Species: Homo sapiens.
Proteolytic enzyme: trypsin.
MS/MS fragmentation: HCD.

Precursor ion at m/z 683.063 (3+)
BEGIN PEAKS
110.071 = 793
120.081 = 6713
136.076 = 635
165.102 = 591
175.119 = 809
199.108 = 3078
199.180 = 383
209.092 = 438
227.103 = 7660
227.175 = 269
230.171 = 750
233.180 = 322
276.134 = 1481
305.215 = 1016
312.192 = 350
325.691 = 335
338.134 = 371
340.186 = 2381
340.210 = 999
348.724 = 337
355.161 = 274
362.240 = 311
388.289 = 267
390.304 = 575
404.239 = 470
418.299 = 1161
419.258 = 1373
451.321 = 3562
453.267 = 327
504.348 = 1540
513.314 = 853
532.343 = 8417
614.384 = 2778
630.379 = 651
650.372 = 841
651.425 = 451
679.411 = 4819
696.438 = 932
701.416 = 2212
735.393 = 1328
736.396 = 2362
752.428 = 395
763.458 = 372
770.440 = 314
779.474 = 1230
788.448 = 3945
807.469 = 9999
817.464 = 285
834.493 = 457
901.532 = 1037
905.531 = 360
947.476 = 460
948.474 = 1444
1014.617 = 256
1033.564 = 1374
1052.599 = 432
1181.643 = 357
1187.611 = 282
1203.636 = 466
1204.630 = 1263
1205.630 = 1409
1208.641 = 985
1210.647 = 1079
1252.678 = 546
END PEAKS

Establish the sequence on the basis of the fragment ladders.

Precursor m/z = 683.063, charge = 3+, neutral mass = 2046.167 Da.

For the y series, read from the C-terminus and start from water plus a proton (19.018):
y1 451.321: +432.303 = K(+304.21)
y2 614.384: +163.063 = Y
y3 701.416: +87.032 = S
y4 788.448: +87.032 = S
y5 901.532: +113.084 = L/I
y6 1014.617: +113.085 = L/I
Going from the last y ion to the whole peptide (MH+): 1032.56 = a stretch of undetermined residues

b ladder, read from the N-terminal end, beginning with a proton (1.007):
b1 362.240: +361.233 = G with the terminal +304.21
b2 419.258: +57.018 = G
b3 532.343: +113.085 = L/I
b4 679.411: +147.068 = F
b5 807.469: +128.058 = Q
b7 1033.564: +226.095 = a mass that would fit E + P

Combined: (tmtpro)-GGLFQ[226.095]LLSSYK(tmtpro). These steps give only the mass of each gap. Any L could be I.

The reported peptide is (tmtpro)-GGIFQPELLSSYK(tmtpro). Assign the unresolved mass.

226.095 Da is PE, whose residues add up to 226.095.
Peptide mass: 2046.165 Da (calculated).

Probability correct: 0.99
Peak assignments: 807.469 b5; 532.343 b3; 227.103 internal-PE; 120.081 F immonium; 679.411 b4; 788.448 y4; 451.321 y1; 199.108 internal-PE-CO; 614.384 y2; 340.186 internal-PEL; 701.416 y3; 504.348 a3; 276.134 internal-FQ; 1033.564 b7; 419.258 b2; 779.474 a5; 901.532 y5; 305.215 cleaved tag; 136.076 Y immonium; 209.092 internal-PE-H2O; 199.180 internal-LL-CO; 338.134 internal-SSY; 770.440 y4-H2O; 362.240 b1; 355.161 internal-QPE; 227.175 internal-LL; 1014.617 y6